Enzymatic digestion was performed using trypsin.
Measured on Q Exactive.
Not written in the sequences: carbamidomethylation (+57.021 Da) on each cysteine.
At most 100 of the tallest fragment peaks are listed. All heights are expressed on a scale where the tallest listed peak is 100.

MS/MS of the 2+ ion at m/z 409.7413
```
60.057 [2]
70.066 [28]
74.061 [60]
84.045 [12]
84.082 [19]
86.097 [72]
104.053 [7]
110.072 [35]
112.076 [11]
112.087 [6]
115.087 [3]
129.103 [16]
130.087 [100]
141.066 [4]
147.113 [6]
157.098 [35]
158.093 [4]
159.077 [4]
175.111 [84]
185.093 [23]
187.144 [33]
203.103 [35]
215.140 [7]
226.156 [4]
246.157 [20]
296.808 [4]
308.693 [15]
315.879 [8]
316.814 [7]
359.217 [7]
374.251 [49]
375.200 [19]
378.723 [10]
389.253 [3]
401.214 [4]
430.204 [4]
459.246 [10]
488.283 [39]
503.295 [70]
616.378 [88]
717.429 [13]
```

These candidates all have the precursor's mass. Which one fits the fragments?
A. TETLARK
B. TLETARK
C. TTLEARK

Pick C, TTLEARK. For the b and y ions, the match counts are 4 for A, 5 for B and 8 for C.

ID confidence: 99%
Fragment matches: 130.087 -> y1-17, 616.378 -> y5, 175.111 -> a2, 86.097 -> imm L/I, 503.295 -> y4, 74.061 -> a1, 374.251 -> y3, 203.103 -> b2, 187.144 -> int. TL-28, 185.093 -> b2-18, 84.082 -> imm K-17, 129.103 -> y1-18, 308.693 -> y5^2+, 717.429 -> y6, 84.045 -> imm E-18, 359.217 -> y6^2+, 215.140 -> int. TL, 112.087 -> imm R-17, 147.113 -> y1